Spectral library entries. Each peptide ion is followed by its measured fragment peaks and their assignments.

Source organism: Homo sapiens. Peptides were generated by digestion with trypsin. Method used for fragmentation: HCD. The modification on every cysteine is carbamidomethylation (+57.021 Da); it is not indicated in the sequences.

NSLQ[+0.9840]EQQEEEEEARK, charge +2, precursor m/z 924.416
173.129 15 int. SL-28
174.087 36 a(2)
184.072 15 b(2)-18
187.071 13
201.124 12 int. SL
202.082 91 b(2)
240.098 15 int. EQ-18
241.082 12 int. Q[+0.9840]E-18
243.134 28 int. LQ[+0.9840]
258.108 21 int. EQ
259.093 20 int. Q[+0.9840]E
269.161 10
270.145 12
279.145 10
280.129 10
287.171 13 a(3)
297.156 53 b(3)-18
298.140 22 b(3)-17
300.155 12
303.214 14 y(2)
315.166 94 b(3)
330.166 10 int. SLQ[+0.9840]
369.140 21 int. Q[+0.9840]EQ-18
372.176 15 int. LQ[+0.9840]E
374.251 44 y(3)
386.168 10 int. EQQ
387.151 11 int. Q[+0.9840]EQ
426.198 12 b(4)-18
427.181 11 b(4)-17
444.208 37 b(4)
503.293 29 y(4)
555.240 11 b(5)-18
573.250 16 b(5)
629.289 11 y(10)-18^2
629.782 15 y(10)-17^2
632.336 36 y(5)
685.294 10
702.817 11 y(11)^2
758.830 9 y(12)-17^2
761.378 41 y(6)
823.877 11 y(13)^2
890.421 52 y(7)
891.350 10
915.409 12 prec-18^2
1001.458 16 y(8)-18
1019.465 77 y(8)
1129.508 24 y(9)-18
1130.500 32 y(9)-17
1147.521 90 y(9)
1240.544 11
1257.569 18 y(10)-18
1258.557 40 y(10)-17
1275.581 74 y(10)
1276.558 30
1303.584 11
1304.585 17
1369.585 13
1386.612 21 y(11)-18
1387.607 23 y(11)-17
1404.623 100 y(11)
1515.658 14 y(12)-18
1516.647 19 y(12)-17
1533.666 68 y(12)
1546.688 11
Certainty: very strong, 99%

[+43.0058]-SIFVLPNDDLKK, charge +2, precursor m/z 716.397
101.071 5
102.055 4
104.053 7
110.072 19
120.081 34 immonium F
129.102 29 y(1)-18
130.086 16 y(1)-17
136.076 10
147.113 25 y(1)
171.113 4
173.128 5
201.124 4
217.082 4
219.149 11 int. FV-28
226.119 45 b(2)-18
237.134 5
244.129 39 b(2)
244.167 4
245.077 5
246.182 10
247.145 10 int. FV
261.160 5 int. IF
272.071 6
307.144 4
348.192 4
360.228 4 int. IFV
363.203 9 a(3)
385.209 5
388.292 5 y(3)
391.198 81 b(3)
415.225 4 y(7)^2
442.157 8 int. PNDD
456.246 5
471.764 5 y(8)^2
490.266 32 b(4)
503.319 6 y(4)
527.242 5
555.240 10 int. PNDDL
594.832 5 y(10)^2
672.429 4
673.432 6
683.333 14 int. PNDDLK
699.401 4
732.380 4
741.407 5
743.330 8
796.416 7
811.430 4 y(7)-18
829.442 100 y(7)
865.445 6
865.959 6
886.967 4
900.974 12
901.466 21
924.507 4 y(8)-18
936.512 5
937.006 9
942.526 60 y(8)
950.504 16
986.567 5
987.034 4
1000.043 8
1041.598 32 y(9)
1188.661 19 y(10)
Certainty: very strong, 99%

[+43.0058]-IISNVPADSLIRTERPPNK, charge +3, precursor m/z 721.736
157.097 22 b(1)
185.165 2
199.181 4 int. LI-28
201.123 3 int. IS
202.082 5 int. SN
227.175 2 int. LI
237.123 3
248.160 2
270.181 20 b(2)
297.155 5 int. ISN-18
301.150 2 int. SNV
315.167 4 int. ISN
339.203 6 b(3)-18
357.214 4 b(3)
386.241 3
414.234 3 int. ISNV
453.245 8 b(4)-18
454.240 3
455.262 5 y(4)
471.256 3 b(4)
527.319 2
570.325 11 b(5)
591.832 3
611.365 2 y(5)
635.349 2
655.882 15 y(11)^2
700.374 2
712.870 2
717.850 2
718.106 4
733.392 10
748.913 3 y(13)^2
782.931 2
783.420 2
788.433 4 y(14)-18^2
788.929 7 y(14)-17^2
797.440 100 y(14)^2
801.778 2
839.467 3
839.951 3
841.439 3
846.973 18 y(15)^2
859.151 2
874.955 2
875.449 4
883.466 6
883.962 7
895.475 3 y(16)-17^2
895.985 3
903.996 21 y(16)^2
921.479 2
923.439 2
929.995 3
931.483 2
938.506 3 y(17)-18^2
938.999 10 y(17)-17^2
947.511 64 y(17)^2
952.996 4
995.041 2 y(18)-18^2
995.542 6 y(18)-17^2
1004.055 24 y(18)^2
1047.522 4
1139.614 2
1194.594 3
Certainty: very strong, 99%

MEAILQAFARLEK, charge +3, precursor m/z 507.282
106.049 3
110.072 16
120.081 36 immonium F
122.060 4
129.102 17 y(1)-18
130.087 17 y(1)-17
131.118 5
140.072 4
147.113 27 y(1)
157.133 39 int. AI-28
170.063 13
185.129 36 int. AI
188.074 52
198.149 15
199.181 13 int. IL-28
201.087 23 int. EA
215.139 4
227.174 5 int. IL
233.095 90 a(2)
233.118 4
238.141 5
242.149 24 int. LQ
243.081 4 b(2)-18
261.090 61 b(2)
276.156 6 y(2)
287.151 4
293.137 6
298.211 5 int. AIL
314.172 17 int. EAI
332.127 40 b(3)
445.217 4 b(4)
472.768 14 y(8)-18^2
473.263 17 y(8)-17^2
481.775 13 y(8)^2
520.800 14
538.317 45 y(9)^2
545.339 5 y(4)
591.306 4
594.858 10 y(10)^2
595.358 12 y(10)^2 iso1
616.379 26 y(5)
630.378 51 y(11)^2
635.350 6
654.042 4
673.601 4
687.392 5
694.900 26 y(12)^2
706.388 13
720.804 4
746.423 3 y(6)-17
763.445 57 y(6)
816.447 5
817.456 6 y(7)-17
834.481 100 y(7)
912.480 3
929.518 4
945.526 20
946.510 14
962.363 4
962.544 65 y(8)
1040.570 4
1042.599 4
1075.624 51 y(9)
1113.638 5
Certainty: very strong, 99%

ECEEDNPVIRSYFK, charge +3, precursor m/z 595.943
101.071 16
102.055 67 a(1)
104.053 13
110.072 47
120.081 84 immonium F
129.066 85
129.102 86 y(1)-18
130.050 13
130.086 38 y(1)-17
131.082 28
133.043 14 immonium C(cam)
136.076 100 immonium Y
143.118 29
147.113 84 y(1)
159.076 32
159.091 23
173.129 34
181.061 14
185.128 22
199.180 22
201.123 42
204.134 15
213.087 17
215.139 18
227.067 15
229.119 16
231.097 21
241.082 22
243.133 17
244.074 33
248.160 16
259.092 15
260.196 13
272.069 43 b(2)-18
290.080 13 b(2)
294.182 21 y(2)
305.181 13
357.067 21
492.230 13
505.296 57 y(8)^2
533.287 19
562.320 27 y(9)^2
614.306 15
619.834 38 y(10)^2
623.322 16
631.835 21
639.298 15
644.292 16
664.312 17
675.340 17 y(11)-18^2
684.348 29 y(11)^2
690.362 13
692.345 27
700.827 13
739.863 21 y(12)-18^2
748.870 31 y(12)^2
749.373 35 y(12)^2 iso1
762.886 26
777.889 13
798.360 14
813.451 16 y(6)
814.420 15
826.908 16
1009.579 13 y(8)
Certainty: very strong, 99%